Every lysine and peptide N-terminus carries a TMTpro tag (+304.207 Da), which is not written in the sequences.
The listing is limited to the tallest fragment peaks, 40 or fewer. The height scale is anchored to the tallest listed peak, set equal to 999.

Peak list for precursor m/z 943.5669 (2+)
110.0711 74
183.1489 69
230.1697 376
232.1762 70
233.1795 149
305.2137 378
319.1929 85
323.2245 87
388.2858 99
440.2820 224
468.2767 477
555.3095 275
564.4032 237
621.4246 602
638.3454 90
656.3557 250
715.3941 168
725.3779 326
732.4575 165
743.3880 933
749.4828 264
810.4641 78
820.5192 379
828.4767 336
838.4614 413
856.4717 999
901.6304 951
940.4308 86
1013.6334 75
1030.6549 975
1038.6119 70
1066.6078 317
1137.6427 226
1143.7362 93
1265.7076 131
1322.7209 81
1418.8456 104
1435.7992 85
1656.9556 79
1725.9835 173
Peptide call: YSTSLPLAQGIK - confident
Chemical formula: C74[13C]14H146N16[15N]4O24; Calculated monoisotopic mass: 1885.1170 Da; Cleavages seen: 10 of 11; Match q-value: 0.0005; Precursor neutral mass: 1885.119 Da; Peptide ends: one end was not made by the enzyme
Fragment assignments: 305.2137 intact tag; 440.2820 a1; 468.2767 b1; 555.3095 b2; 564.4032 y2; 621.4246 y3; 638.3454 b3-H2O; 656.3557 b3; 715.3941 a4; 725.3779 b4-H2O; 732.4575 y4-NH3; 743.3880 b4; 749.4828 y4; 820.5192 y5; 828.4767 a5; 838.4614 b5-H2O; 856.4717 b5; 1013.6334 y7-NH3; 1030.6549 y7; 1038.6119 a7; 1066.6078 b7; 1137.6427 b8; 1143.7362 y8; 1265.7076 b9; 1322.7209 b10; 1418.8456 y11; 1435.7992 b11

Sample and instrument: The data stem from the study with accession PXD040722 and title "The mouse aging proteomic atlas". Sample origin: Mus musculus. Sample conditions: strain: C57BL/6J; genotype: wild type; mixed in run: ages 6, 15, 24 and 30 months. Protease used: trypsin. The measurements were made on Orbitrap Fusion Lumos.